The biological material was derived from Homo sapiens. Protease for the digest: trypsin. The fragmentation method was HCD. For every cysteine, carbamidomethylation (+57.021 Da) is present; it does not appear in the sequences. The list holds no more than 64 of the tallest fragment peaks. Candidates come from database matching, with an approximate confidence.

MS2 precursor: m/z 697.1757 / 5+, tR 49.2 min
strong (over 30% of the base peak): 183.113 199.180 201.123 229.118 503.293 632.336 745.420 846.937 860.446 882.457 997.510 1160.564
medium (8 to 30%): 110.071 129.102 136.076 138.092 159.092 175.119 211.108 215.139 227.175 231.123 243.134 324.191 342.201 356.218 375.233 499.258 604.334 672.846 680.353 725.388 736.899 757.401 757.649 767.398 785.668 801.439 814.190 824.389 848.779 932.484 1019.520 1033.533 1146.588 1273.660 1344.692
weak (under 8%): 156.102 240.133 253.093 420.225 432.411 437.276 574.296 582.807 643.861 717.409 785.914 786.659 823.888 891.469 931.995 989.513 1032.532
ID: EVLLEVQKHLDLSNVAGYKAIYHDLEQSIR selected as M+1
P(correct): 90%
PTMs: none
Calculated mass: 3479.8413 Da
Species: Homo sapiens
Precursor neutral mass: 3480.842 Da (M+1 peak)
Matched peaks: H immonium = 110.07, Y immonium = 136.08, y_1+ = 175.12, int. LL-CO = 199.18, a_2+ = 201.12, b_2-H2O+ = 211.11, int. LE-CO = 215.14, int. LL = 227.18, b_2+ = 229.12, int. LE = 243.13, int. HD = 253.09, b_3-H2O+ = 324.19, b_3+ = 342.20, int. LLE = 356.22, y_3+ = 375.23, int. AGYK = 420.23, b_4-H2O+ = 437.28, y_8++ = 499.26, y_4+ = 503.29, y_5+ = 632.34, b_11-H2O++ = 643.86, y_11++ = 672.85, y_12++ = 736.90, y_6+ = 745.42, b_14-NH3++ = 801.44, y_14++ = 846.94, y_7+ = 860.45, y_15++ = 882.46, y_16++ = 932.00, y_8+ = 997.51, y_18++ = 1032.53, y_20++ = 1146.59, y_9+ = 1160.56, y_10+ = 1273.66, y_11+ = 1344.69